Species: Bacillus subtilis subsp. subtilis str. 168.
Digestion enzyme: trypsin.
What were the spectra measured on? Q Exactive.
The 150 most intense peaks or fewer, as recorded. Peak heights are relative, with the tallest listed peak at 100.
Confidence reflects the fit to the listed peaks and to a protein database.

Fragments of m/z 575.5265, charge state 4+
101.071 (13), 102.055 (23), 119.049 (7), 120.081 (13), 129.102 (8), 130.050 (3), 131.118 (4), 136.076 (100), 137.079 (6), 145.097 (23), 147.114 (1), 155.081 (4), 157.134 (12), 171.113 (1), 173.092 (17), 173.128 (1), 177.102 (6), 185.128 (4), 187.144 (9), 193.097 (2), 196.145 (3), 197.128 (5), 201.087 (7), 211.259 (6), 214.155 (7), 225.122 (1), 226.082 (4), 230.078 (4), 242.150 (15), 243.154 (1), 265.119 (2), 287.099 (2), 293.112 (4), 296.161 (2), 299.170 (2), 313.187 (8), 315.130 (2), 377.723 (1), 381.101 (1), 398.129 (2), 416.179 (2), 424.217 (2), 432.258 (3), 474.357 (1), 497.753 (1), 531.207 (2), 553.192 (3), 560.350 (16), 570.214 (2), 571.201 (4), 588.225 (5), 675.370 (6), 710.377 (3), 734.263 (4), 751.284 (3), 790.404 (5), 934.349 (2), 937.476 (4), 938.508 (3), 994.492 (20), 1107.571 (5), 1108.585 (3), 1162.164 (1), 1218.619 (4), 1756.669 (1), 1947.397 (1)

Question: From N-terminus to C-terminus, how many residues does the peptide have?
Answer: It contains 20 residues.

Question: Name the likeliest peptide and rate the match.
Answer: TAENDGYEAIQLGFDDKREK
Assignment confidence: 0.99

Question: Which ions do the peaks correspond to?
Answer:
| m/z | ion |
|---|---|
| 101.071 | imm(Q) |
| 102.055 | imm(E) |
| 120.081 | imm(F) |
| 129.102 | y1-H2O |
| 136.076 | imm(Y) |
| 137.079 | imm(Y) iso1 |
| 145.097 | a2 |
| 147.114 | y1 |
| 155.081 | b2-H2O |
| 157.134 | int(AI-CO) |
| 171.113 | int(LG) |
| 173.092 | b2 |
| 185.128 | int(AI) |
| 201.087 | int(AE) |
| 214.155 | int(IQ-CO) |
| 230.078 | int(ND) |
| 242.150 | int(IQ) |
| 243.154 | int(IQ) iso1 |
| 265.119 | int(YE-CO) |
| 287.099 | int(NDG) |
| 293.112 | int(YE) |
| 299.170 | int(QLG) |
| 313.187 | int(AIQ) |
| 315.130 | int(AEN) |
| 416.179 | b4 |
| 432.258 | y3 |
| 497.753 | y8++ |
| 531.207 | b5 |
| 560.350 | y4 |
| 570.214 | b6-H2O |
| 571.201 | b6-NH3 |
| 588.225 | b6 |
| 675.370 | y5 |
| 710.377 | y12++ |
| 734.263 | b7-NH3 |
| 751.284 | b7 |
| 790.404 | y6 |
| 934.349 | b9-NH3 |
| 937.476 | y7 |
| 994.492 | y8 |
| 1107.571 | y9 |
| 1218.619 | y10-NH3 |

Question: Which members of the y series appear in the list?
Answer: y1, y3, y4, y5, y6, y7, y8, y9 and y12.

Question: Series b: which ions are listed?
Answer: b2, b4, b5, b6 and b7.

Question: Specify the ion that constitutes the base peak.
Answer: The ion imm(Y) gives the peak at m/z 136.076; it corresponds to the immonium ion of tyrosine.

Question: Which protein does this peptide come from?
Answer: Large ribosomal subunit protein uL3 (rplC, P42920), residues 40 to 59.